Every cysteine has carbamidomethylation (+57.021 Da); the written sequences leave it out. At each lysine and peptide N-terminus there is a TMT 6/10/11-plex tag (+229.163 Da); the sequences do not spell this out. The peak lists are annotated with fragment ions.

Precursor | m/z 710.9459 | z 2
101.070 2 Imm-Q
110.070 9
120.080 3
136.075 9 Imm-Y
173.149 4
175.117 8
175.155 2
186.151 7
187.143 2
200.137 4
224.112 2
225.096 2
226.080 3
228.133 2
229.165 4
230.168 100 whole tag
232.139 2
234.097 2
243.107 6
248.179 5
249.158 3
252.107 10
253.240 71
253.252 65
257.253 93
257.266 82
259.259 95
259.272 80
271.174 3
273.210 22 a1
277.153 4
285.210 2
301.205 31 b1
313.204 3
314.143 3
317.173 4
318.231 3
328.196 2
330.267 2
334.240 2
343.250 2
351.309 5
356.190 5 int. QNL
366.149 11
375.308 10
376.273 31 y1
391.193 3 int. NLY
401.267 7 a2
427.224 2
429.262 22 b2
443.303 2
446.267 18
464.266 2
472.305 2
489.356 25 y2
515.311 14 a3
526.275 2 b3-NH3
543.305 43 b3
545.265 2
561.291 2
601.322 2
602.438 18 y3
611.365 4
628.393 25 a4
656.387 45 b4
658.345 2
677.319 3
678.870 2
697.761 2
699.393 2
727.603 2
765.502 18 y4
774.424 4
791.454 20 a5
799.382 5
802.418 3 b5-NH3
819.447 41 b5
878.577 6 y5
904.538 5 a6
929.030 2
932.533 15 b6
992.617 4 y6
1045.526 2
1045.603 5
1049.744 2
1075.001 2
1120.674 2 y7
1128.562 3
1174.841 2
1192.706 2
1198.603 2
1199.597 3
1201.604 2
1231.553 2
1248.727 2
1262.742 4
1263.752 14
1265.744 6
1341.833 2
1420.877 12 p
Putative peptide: AQNLYILK, 0.99
Chemical formula: C61[13C]8H115N13[15N]2O16; Theoretical neutral mass: 1419.8855 Da; Mass error: -5.8 ppm; Intensity explained: 42%; Bonds covered: 7 of 7; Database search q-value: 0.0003; Source protein: Protocadherin Fat 4 (MGAL_10B040811, A0A8B6CNR6); Protein positions: 1401-1408; Species: Mytilus galloprovincialis; Residues whose order the peaks leave open: none

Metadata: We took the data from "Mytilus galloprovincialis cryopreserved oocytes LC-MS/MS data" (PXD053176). Taxonomy: Mytilus galloprovincialis. Sample conditions: material: oocytes; multiplexed conditions: seawater control, DMSO 1.5 M, ethylene glycol 1.5 M, each cryoprotectant with flash freezing or monitored slow freezing; fraction: 7. The protein sample was treated with trypsin for digestion. Measurements were performed with LTQ Orbitrap Elite as the instrument.